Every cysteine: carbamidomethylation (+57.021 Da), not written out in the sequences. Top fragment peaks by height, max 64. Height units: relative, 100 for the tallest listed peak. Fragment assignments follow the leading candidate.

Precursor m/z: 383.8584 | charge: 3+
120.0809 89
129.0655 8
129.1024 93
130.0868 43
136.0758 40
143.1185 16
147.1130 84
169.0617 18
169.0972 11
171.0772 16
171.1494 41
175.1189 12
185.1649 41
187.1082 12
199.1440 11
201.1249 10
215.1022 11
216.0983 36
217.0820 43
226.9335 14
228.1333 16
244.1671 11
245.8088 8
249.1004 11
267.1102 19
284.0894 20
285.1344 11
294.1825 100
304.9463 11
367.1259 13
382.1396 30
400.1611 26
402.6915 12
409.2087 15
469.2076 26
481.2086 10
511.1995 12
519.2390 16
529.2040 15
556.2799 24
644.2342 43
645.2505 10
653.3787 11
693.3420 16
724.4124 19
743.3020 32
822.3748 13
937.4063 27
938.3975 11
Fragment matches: imm(F) 120.0809; y1-H2O 129.1024; y1-NH3 130.0868; y1 147.1130; a2 185.1649; y2 294.1825; int DEH 382.1396; int HFD 400.1611; y6-H2O++ 402.6915; y3 409.2087; y7++ 469.2076; int VDEH 481.2086; int DEHF 529.2040; y4 556.2799; y5 693.3420; y6 822.3748; y7 937.4063
Proposed peptides: {"IVDEHFDFK": "almost certain"}
Modified residues: none; Bond coverage: 7 of 8

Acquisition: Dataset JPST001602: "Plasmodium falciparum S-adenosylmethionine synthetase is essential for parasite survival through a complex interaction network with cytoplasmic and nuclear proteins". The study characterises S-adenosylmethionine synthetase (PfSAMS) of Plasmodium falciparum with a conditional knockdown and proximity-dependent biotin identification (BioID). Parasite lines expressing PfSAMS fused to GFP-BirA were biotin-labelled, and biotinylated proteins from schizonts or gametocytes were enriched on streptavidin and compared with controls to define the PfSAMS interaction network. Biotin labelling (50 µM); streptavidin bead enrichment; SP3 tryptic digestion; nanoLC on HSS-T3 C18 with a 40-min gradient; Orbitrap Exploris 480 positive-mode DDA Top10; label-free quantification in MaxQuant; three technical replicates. Enzyme: trypsin. Fragmentation used: HCD.